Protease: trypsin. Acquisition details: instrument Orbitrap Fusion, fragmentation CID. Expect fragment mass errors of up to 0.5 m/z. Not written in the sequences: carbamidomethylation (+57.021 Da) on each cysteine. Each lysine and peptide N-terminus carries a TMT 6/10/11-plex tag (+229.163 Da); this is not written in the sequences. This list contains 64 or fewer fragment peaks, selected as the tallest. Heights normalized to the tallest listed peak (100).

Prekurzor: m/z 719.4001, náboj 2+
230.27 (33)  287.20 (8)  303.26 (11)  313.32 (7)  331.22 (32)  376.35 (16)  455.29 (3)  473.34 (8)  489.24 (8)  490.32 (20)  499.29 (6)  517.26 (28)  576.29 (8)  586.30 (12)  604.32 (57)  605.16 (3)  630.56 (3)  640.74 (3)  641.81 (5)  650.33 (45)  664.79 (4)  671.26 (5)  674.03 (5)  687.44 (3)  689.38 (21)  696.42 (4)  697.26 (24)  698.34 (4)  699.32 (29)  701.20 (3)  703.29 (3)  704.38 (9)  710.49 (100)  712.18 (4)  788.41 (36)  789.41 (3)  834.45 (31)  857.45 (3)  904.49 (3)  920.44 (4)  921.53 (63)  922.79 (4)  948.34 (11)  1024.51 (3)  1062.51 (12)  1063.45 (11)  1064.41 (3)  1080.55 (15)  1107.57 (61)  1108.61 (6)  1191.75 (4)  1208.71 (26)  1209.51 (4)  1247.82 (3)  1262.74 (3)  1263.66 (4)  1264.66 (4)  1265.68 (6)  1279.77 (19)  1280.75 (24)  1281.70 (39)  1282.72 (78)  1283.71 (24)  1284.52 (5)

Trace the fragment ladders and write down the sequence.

Precursor m/z 719.4001, charge 2+, neutral mass 1436.786 Da.

y ladder, read from the C-terminal end, beginning with water plus a proton (19.018):
y1 376.35: +357.33 = K(+229.16)
y2 490.32: +113.97 = N
y3 650.33: +160.01 = C(+57.02)
y5 834.45: +184.12 = tentatively A + L/I, or P + S, order unknown
y6 921.53: +87.08 = S
y7 1107.57: +186.04 = W
Beyond the last y ion, up to the whole peptide (MH+): 330.22 = T with the terminal +229.16

The b series goes from the N-terminus, and its starting value is a proton (1.007):
b1 331.22: +330.21 = T with the terminal +229.16
b2 517.26: +186.04 = W
b3 604.32: +87.06 = S
b5 788.41: +184.09 = tentatively A + L/I, or P + S, order unknown
b6 948.34: +159.93 = C(+57.02)
b7 1062.51: +114.17 = N
Delta mass, final b ion to full peptide (MH+ minus water): 357.27 = K(+229.16)

Reading, N- to C-terminus: TWS[184.09]CNK (unresolved stretches are given as masses).

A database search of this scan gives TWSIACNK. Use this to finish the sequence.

IA accounts for the 184.09 gap (calc. 184.121).
Whole peptide: calculated 1436.785 Da, measured 1436.786.

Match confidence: confident
Assignments: [(303.26, "a1"), (331.22, "b1"), (376.35, "y1"), (473.34, "y2-NH3"), (489.24, "a2"), (490.32, "y2"), (499.29, "b2-H2O"), (517.26, "b2"), (576.29, "a3"), (586.30, "b3-H2O"), (604.32, "b3"), (605.16, "b3 iso1"), (650.33, "y3"), (689.38, "a4"), (699.32, "b4-H2O"), (704.38, "y4-NH3"), (710.49, "prec-H2O++"), (788.41, "b5"), (789.41, "b5 iso1"), (834.45, "y5"), (904.49, "y6-NH3"), (920.44, "a6"), (921.53, "y6"), (948.34, "b6"), (1062.51, "b7"), (1107.57, "y7"), (1108.61, "y7 iso1")]